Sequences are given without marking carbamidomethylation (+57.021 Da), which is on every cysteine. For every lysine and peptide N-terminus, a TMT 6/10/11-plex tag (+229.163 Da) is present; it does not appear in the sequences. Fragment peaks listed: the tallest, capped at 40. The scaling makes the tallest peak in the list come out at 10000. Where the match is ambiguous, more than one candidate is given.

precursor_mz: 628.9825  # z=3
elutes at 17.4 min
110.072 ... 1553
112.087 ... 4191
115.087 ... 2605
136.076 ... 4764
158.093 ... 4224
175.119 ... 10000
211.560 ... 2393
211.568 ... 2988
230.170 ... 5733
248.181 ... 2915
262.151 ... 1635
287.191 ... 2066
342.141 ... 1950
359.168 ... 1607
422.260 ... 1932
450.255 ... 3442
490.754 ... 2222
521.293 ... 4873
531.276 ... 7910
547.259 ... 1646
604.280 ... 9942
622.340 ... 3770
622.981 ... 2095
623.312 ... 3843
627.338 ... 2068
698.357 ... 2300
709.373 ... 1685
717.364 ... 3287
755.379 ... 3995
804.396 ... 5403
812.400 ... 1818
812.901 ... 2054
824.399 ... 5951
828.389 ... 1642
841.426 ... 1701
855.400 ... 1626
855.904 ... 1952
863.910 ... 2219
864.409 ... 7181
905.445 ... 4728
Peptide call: GYATSDRTSLGGNNSR
Confidence: confident, 99%
PTMs: only the fixed ones
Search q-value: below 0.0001
Observed mass: 1883.926 Da
Fragment matches: 175.119 -> y1, 604.280 -> y6, 531.276 -> y10++, 824.399 -> b6, 230.170 -> intact tag, 804.396 -> y8, 521.293 -> b3, 136.076 -> immonium Y, 905.445 -> y9, 158.093 -> y1-NH3, 112.087 -> immonium R-NH3, 755.379 -> b13++, 623.312 -> precursor-NH3+++, 622.340 -> b4, 450.255 -> b2, 717.364 -> y7, 698.357 -> b12++, 490.754 -> b7++, 622.981 -> precursor-H2O+++, 287.191 -> b1, 812.901 -> b14++ M+1, 422.260 -> a2, 812.400 -> b14++, 709.373 -> b5, 547.259 -> y5, 262.151 -> y2, 359.168 -> y3-NH3

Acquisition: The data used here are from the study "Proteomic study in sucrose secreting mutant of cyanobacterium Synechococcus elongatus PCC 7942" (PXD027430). Sampled organism(s): Synechococcus elongatus PCC 7942 = FACHB-805. Conditions of this sample: strain: PCC 7942. The proteins were cleaved with trypsin. The instrument used was Q Exactive HF.